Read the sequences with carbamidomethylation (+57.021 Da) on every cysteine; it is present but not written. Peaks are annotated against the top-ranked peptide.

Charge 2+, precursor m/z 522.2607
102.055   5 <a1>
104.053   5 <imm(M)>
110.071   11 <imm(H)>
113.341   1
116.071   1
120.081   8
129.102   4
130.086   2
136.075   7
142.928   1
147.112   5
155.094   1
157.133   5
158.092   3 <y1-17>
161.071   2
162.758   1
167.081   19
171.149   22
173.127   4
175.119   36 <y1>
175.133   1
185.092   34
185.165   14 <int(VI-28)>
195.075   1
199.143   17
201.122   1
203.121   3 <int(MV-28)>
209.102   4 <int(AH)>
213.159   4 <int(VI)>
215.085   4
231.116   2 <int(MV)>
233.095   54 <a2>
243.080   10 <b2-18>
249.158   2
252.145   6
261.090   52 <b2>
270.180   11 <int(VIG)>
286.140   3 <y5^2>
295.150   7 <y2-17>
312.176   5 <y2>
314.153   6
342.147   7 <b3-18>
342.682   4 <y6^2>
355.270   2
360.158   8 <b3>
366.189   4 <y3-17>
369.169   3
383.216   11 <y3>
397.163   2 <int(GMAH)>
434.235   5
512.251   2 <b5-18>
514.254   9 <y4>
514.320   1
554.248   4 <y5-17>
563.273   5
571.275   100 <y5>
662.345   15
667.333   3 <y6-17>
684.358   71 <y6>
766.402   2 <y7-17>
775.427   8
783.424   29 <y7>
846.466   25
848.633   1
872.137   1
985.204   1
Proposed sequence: EMVIGMAHR (99%)
Theoretical neutral mass: 1042.5052 Da; Cleavages seen: 7 of 8; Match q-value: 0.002; Neutral mass: 1042.507 Da

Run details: Digestion was done with trypsin. These spectra were measured on Q Exactive. Multiply charged fragments may be listed at their singly charged m/z, since the data were charge-deconvoluted.